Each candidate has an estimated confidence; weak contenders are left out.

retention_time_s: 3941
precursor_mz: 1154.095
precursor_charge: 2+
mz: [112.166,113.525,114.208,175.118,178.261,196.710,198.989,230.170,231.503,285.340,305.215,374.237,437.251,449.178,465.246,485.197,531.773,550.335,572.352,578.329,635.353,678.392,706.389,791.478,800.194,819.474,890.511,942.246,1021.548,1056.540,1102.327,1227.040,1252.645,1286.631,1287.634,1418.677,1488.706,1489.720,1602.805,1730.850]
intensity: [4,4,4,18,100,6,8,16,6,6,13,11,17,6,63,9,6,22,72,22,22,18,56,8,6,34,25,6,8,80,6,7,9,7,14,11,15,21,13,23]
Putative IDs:
* [TMTpro]-C[Carbamidomethyl]IGAIAMTEPGAGSDLQGVR, probability 99%
Molecular formula: C90[13C]7H164N26[15N]2O32S2 | Monoisotopic mass: 2306.1683 Da | Matched intensity: 68% | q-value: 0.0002 | Source protein: Long-chain specific acyl-CoA dehydrogenase, mitochondrial (Acadl, P51174) | Protein positions: 166-185 | Species: Mus musculus | Residues the ladder does not order: T8-E9, P10-D15, L16-V19
Marked peaks:
  175.118 y1
  305.215 cleaved tag
  437.251 a1
  465.246 b1
  485.197 PGAGSD internal
  550.335 a2
  572.352 y5
  578.329 b2
  635.353 b3
  678.392 a4
  706.389 b4
  791.478 a5
  819.474 b5
  890.511 b6
  1021.548 b7
  1056.540 y11
  1286.631 y13
  1488.706 y15
  1489.720 y15 M+1
  1602.805 b14-H2O

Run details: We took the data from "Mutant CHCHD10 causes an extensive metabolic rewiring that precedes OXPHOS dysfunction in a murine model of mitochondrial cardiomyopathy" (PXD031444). Sample organism: Mus musculus. Sample conditions: material: heart. Protease: trypsin. Note that the data were acquired on Orbitrap Fusion Lumos with HCD fragmentation.